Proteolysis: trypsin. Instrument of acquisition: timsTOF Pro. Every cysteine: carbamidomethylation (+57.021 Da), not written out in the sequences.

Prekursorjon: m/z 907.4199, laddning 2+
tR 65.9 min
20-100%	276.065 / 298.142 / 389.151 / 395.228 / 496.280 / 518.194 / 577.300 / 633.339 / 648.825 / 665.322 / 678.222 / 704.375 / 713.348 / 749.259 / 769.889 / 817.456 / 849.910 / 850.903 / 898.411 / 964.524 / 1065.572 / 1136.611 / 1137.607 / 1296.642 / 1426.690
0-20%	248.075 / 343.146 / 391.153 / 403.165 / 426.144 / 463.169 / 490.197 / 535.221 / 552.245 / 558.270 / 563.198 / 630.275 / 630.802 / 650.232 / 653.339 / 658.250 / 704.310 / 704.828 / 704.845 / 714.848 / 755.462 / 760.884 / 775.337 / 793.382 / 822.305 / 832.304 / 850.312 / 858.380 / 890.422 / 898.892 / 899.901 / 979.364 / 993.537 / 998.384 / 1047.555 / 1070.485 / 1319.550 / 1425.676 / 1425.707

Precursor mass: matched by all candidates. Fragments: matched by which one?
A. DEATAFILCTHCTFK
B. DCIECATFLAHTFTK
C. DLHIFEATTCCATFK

(B)
b and y ion matches: 3 for A, 20 for B and 2 for C.

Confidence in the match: confident
Fragment matches: y3 395.228 | y4 496.280 | y5 633.339 | y6 704.375 | y7 817.456 | y8 964.524 | y9 1065.572 | y10 1136.611 | y11 1296.642 | y11^2 648.825 | y12 1425.676 | y12^2 713.348 | y13^2 769.889 | y14^2 849.910 | b2 276.065 | b3 389.151 | b4 518.194 | b5 678.222 | b6 749.259 | b7 850.312 | y9-H2O 1047.555 | y12-NH3^2 704.828 | y13-H2O^2 760.884 | b7-H2O 832.304 | b8-H2O 979.364 | a2 248.075 | a4 490.197 | a5 650.232 | precursor-H2O^2 898.411 | precursor-NH3^2 898.892 | internal-CIE 403.165 | internal-CIEC 563.198 | y10 13C 1137.607 | y12 13C 1426.690